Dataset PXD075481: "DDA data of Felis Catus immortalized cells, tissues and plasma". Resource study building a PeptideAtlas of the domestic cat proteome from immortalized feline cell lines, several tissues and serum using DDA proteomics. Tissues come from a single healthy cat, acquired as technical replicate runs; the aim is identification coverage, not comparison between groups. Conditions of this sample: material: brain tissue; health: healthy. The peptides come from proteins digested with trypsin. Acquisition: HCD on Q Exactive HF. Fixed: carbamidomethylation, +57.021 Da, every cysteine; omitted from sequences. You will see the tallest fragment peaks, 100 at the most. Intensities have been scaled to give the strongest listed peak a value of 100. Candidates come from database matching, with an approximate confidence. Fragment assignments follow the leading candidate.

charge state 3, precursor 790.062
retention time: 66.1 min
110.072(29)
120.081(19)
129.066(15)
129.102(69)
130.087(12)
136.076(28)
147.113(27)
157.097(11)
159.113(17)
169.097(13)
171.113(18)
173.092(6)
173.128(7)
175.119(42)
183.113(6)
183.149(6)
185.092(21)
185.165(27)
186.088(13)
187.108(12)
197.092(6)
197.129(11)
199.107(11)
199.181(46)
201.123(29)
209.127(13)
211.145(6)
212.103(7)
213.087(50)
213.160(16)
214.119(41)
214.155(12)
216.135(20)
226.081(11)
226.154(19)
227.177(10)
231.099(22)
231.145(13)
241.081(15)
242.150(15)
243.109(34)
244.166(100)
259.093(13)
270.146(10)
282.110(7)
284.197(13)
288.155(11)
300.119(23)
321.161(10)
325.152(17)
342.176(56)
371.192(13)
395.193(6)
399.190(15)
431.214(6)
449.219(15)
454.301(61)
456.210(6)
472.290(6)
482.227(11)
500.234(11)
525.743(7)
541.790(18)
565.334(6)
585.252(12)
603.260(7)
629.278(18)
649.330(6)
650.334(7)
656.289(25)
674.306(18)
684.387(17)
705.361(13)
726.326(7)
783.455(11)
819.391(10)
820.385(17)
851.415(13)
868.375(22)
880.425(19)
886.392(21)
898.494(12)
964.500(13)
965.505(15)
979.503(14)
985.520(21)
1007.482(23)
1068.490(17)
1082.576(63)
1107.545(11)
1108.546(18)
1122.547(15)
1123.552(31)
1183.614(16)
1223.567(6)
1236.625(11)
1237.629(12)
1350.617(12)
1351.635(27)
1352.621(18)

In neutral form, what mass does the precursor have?
2367.164 Da = 3 × (m/z − 1.00728).

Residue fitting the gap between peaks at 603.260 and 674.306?
The spacing comes out at 71.046. That corresponds to alanine (A), residue mass 71.037.

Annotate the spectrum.
147.113 = y1+ +K, 244.166 = y2+ +P, 454.301 = y4+ +PL, 684.387 = y6+ +TE, 783.455 = y7+ +V, 898.494 = y8+ +D, 985.520 = y9+ +S, 1082.576 = y10+ +P, 541.790 = y10++, 1183.614 = y11+ +T, 259.093 = b2+ +EE, 603.260 = b5+ +SKE, 674.306 = b6+ +A, 886.392 = b8+ +PD, 500.234 = b9++ +I, 129.102 = y1-H2O+, 130.087 = y1-NH3+, 226.154 = y2-H2O+, 565.334 = y5-H2O+, 241.081 = b2-H2O+, 456.210 = b4-H2O+, 585.252 = b5-H2O+, 656.289 = b6-H2O+, 868.375 = b8-H2O+, 1068.490 = b10-H2O+, 231.099 = a2+, 270.146 = int SVT-H2O, 282.110 = int PSD-H2O, 288.155 = int SVT, 300.119 = int PSD, 399.190 = int PSDV, 629.278 = int PSDVTE

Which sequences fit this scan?
* EESKEAPDISVTPSDVTEPLPK (0.99)

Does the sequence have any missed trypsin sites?
Uncut after K4; total 1.